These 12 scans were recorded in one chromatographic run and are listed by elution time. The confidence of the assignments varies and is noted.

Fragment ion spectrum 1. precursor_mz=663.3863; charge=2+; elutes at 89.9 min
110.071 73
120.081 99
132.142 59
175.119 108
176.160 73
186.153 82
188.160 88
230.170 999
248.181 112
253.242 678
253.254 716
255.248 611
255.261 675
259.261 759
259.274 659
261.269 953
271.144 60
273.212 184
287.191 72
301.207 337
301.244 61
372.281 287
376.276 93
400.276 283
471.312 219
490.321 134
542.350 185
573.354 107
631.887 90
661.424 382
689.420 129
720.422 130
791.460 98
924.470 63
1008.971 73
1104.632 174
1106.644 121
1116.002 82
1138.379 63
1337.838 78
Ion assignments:
y1	376.276
y3	490.321
b1	301.207
b2	400.276
b3	471.312
b4	542.350
b5	689.420
y4-CH4SO	573.354
y5-CH4SO	720.422
y6-CH4SO	791.460
a1	273.212
a2	372.281
a5	661.424
Imm-F	120.081
whole tag	230.170
Putative peptide: (+229.16)-AVAAFM(+15.99)GGK(+229.16)
Reliability: 0.99
Other contenders: nothing close
Bond coverage: 7 of 8

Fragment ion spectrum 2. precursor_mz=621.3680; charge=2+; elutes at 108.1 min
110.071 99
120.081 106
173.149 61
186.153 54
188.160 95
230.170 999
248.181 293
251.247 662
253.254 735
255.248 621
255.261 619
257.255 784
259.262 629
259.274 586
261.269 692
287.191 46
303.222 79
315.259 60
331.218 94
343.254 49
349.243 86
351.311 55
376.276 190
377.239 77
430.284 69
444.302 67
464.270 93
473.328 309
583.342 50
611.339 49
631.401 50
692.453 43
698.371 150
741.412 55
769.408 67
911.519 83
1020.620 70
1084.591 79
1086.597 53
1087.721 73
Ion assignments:
y1	376.276
y2	473.328
y4	631.401
b1	377.239
b2	464.270
b3	611.339
b4	698.371
b5	769.408
a1	349.243
a3	583.342
a5	741.412
Imm-F	120.081
whole tag	230.170
Putative peptide: (+229.16)-FSFSAPK(+229.16)
Reliability: 0.90
Other contenders: nothing close
Bond coverage: 6 of 6

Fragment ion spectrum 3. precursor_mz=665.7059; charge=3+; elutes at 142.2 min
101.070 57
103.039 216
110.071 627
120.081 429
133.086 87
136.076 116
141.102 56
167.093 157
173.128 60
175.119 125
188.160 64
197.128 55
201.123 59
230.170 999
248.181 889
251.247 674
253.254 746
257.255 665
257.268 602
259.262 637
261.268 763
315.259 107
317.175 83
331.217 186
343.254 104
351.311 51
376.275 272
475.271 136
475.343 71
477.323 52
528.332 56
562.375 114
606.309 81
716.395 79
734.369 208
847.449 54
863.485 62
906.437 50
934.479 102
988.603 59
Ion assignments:
y1	376.275
y2	475.343
y3	562.375
b3	475.271
b4	606.309
b5	734.369
b6	847.449
b7	934.479
Imm-Q	101.070
whole tag	230.170
Putative peptide: (+229.16)-SGTMQLSPASMLSVK(+229.16)
Reliability: 0.90
Other contenders: nothing close
Bond coverage: 8 of 14

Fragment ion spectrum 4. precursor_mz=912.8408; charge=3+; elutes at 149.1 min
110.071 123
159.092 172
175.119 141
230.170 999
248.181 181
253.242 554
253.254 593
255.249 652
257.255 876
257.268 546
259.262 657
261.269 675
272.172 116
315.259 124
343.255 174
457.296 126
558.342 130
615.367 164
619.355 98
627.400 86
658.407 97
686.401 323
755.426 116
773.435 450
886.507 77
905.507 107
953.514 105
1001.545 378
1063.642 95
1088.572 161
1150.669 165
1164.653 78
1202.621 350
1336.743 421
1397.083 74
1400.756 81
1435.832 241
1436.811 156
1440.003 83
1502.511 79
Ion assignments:
y1	175.119
y2	272.172
y5	619.355
y7	1063.642
y8	1150.669
y9	1336.743
y10	1435.832
b1	343.255
b2	457.296
b3	558.342
b4	615.367
b5	686.401
b6	773.435
b7	886.507
b8	1001.545
b9	1088.572
b10	1202.621
b12	1400.756
b6-H2O	755.426
a1	315.259
a5	658.407
Imm-W	159.092
whole tag	230.170
Putative peptide: (+229.16)-LNTGASIDSNVVWSSK(+229.16)SFLPR
Reliability: 0.99
Other contenders: nothing close
Bond coverage: 17 of 20

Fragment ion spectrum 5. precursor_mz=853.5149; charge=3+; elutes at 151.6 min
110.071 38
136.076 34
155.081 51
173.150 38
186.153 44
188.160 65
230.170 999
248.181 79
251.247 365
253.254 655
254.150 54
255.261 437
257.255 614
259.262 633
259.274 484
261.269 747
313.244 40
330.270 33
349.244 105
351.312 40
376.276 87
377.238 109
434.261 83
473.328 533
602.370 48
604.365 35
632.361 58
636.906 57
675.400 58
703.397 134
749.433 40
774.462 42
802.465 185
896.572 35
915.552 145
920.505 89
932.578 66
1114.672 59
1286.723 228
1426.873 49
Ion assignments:
y1	376.276
y2	473.328
y3	602.370
y4	749.433
y6	920.505
y10	1286.723
b1	377.238
b2	434.261
b4	632.361
b5	703.397
b6	802.465
b7	915.552
b8 2+	636.906
b10	1426.873
a1	349.244
a4	604.365
a5	675.400
internal PGV	254.150
whole tag	230.170
Putative peptide: (+229.16)-FGPTAVLK(+229.16)PGVLGNFEPK(+229.16)
Reliability: 0.99
Other contenders: nothing close
Bond coverage: 13 of 17

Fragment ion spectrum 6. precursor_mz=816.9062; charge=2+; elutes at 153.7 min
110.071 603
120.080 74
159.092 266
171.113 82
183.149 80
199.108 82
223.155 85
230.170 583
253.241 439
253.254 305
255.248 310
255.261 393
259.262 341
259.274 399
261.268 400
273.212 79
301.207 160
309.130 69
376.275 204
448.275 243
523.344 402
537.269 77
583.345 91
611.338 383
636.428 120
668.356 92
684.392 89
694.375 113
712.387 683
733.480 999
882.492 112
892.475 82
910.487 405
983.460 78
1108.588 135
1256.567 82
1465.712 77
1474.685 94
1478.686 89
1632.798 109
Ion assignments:
y8	983.460
y10	1256.567
b2	537.269
precursor	1632.798
Imm-F	120.080
Imm-W	159.092
whole tag	230.170
Putative peptide: (+229.16)-FC(+57.02)IWTESAFSR
Reliability: 0.90
Other contenders: nothing close
Bond coverage: 3 of 10
Likely also present: (+229.16)-AFYTPTPTWGNHIPIFK(+229.16), charge 3, m/z 816.79; its peaks: y1 376.275, b2 448.275, y2 523.344, b3 611.338, y3 636.428, b4 712.387, y4 733.480, b6 910.487, b8 1108.588

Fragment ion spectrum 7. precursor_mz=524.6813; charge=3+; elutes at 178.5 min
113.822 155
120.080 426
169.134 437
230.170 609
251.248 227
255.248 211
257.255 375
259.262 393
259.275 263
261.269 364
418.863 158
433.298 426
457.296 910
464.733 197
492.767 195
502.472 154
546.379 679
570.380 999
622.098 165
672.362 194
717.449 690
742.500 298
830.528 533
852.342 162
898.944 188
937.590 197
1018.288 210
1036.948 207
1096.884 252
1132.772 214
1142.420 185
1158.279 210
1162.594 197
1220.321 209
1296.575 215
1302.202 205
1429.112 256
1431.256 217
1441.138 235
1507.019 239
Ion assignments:
y2	433.298
y3	546.379
y5	742.500
b2	457.296
b3	570.380
b4	717.449
b5	830.528
Imm-F	120.080
whole tag	230.170
Putative peptide: (+229.16)-VQLFLPVLGK(+229.16)
Reliability: 0.99
Other contenders: nothing close
Bond coverage: 6 of 9

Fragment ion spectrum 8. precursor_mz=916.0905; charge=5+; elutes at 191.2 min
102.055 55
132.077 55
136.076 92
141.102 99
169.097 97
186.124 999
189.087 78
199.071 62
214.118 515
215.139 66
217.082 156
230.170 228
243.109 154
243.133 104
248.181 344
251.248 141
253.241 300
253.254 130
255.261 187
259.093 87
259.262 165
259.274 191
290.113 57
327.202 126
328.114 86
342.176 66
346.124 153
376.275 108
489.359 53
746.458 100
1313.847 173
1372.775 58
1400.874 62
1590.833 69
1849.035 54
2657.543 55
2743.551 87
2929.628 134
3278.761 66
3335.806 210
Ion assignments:
y1	376.275
y2	489.359
y4	746.458
y7	1313.847
y8	1400.874
y12	1849.035
Imm-E	102.055
Imm-Y	136.076
whole tag	230.170
Putative peptide: (+229.16)-NVLESEEVNQVGSYVWSHLTNLMETSSPLK(+229.16)QEIK(+229.16)
Reliability: 0.60
Other contenders: nothing close

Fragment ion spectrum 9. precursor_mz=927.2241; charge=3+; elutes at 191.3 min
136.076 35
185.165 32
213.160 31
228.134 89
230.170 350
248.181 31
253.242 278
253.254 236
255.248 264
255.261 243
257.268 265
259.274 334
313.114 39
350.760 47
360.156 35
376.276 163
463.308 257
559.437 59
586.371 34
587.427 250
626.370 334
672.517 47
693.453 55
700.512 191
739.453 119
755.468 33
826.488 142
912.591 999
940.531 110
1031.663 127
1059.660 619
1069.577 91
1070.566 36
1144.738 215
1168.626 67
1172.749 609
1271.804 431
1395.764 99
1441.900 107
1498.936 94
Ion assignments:
y1	376.276
y2	463.308
y3	626.370
y4	739.453
y5	826.488
y6	940.531
y7	1069.577
y11	1395.764
b1	587.427
b2	700.512
b2 2+	350.760
b4	912.591
b5	1059.660
b6	1172.749
b7	1271.804
b10	1498.936
a1	559.437
a2	672.517
a5	1031.663
internal IV-CO	185.165
internal IV	213.160
internal LGG	228.134
internal PDF	360.156
Imm-Y	136.076
whole tag	230.170
Putative peptide: (+229.16)-K(+229.16)IPDFIVLGGLVENSLYSK(+229.16)
Reliability: 0.99
Other contenders: nothing close
Bond coverage: 15 of 18

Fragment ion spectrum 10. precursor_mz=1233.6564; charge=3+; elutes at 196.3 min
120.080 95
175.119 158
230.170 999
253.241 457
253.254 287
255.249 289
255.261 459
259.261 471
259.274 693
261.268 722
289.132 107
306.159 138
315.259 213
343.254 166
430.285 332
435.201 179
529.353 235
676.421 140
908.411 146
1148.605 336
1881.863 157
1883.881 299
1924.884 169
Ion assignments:
y1	175.119
y2	306.159
y3	435.201
y8	908.411
b1	343.254
b2	430.285
b3	529.353
b4	676.421
b8	1148.605
y2-NH3	289.132
a1	315.259
Imm-F	120.080
whole tag	230.170
Putative peptide: (+229.16)-LSVFQQTDK(+229.16)PITPGSAGMTLFLSGITDEMR
Reliability: 0.90
Other contenders: nothing close
Bond coverage: 9 of 29

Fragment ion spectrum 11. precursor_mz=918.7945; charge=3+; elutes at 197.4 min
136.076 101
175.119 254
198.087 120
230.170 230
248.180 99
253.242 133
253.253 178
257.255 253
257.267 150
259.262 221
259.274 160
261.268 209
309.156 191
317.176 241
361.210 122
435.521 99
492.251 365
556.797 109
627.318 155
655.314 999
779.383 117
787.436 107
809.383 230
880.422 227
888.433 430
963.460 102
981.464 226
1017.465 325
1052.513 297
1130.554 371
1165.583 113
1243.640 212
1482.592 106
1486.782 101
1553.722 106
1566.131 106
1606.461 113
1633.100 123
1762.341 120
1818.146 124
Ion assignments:
y1	175.119
y7	888.433
y8	1017.465
y9	1130.554
y10	1243.640
b1	361.210
b2	492.251
b3	655.314
b5	809.383
b6	880.422
b7	981.464
b8	1052.513
b9	1165.583
b7-H2O	963.460
a3	627.318
Imm-Y	136.076
whole tag	230.170
Putative peptide: (+229.16)-MMYPGATALMNTLLEPTLC(+57.02)QNR
Reliability: 0.99
Other contenders: nothing close
Bond coverage: 13 of 21

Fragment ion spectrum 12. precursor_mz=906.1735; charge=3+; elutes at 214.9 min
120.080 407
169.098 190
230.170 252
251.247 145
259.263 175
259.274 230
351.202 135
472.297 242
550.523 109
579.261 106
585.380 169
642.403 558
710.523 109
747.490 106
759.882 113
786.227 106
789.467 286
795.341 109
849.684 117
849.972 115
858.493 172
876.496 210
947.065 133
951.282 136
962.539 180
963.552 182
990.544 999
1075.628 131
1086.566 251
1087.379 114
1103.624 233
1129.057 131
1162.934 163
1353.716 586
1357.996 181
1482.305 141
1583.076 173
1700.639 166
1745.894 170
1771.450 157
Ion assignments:
y9	1086.566
y12	1353.716
b2	472.297
b3	585.380
b4	642.403
b5	789.467
b6	876.496
b7	990.544
b8	1103.624
b6-H2O	858.493
a8	1075.628
internal PA	169.098
Imm-F	120.080
whole tag	230.170
Putative peptide: (+229.16)-IELGFSNLIFPAVTIC(+57.02)NVNPIR
Reliability: 0.90
Other contenders: nothing close
Bond coverage: 9 of 21

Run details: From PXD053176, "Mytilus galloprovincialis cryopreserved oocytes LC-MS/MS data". Taxonomy: Mytilus galloprovincialis. The study tests how two cryoprotectants, dimethyl sulfoxide and ethylene glycol, affect Mediterranean mussel oocytes, either alone with flash freezing or followed by monitored slow freezing, against seawater controls. Oocytes from four females were split into five treatments. The 20 samples were TMT-labelled and pooled, so each run holds a mix of conditions. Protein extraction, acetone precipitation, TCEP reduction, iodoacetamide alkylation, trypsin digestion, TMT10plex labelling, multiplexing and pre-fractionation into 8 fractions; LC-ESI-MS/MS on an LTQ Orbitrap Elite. The sample: material: oocytes; multiplexed conditions: seawater control, DMSO 1.5 M, ethylene glycol 1.5 M, each cryoprotectant with flash freezing or monitored slow freezing; fraction: 8. Proteolytic enzyme: trypsin. Instrument = LTQ Orbitrap Elite.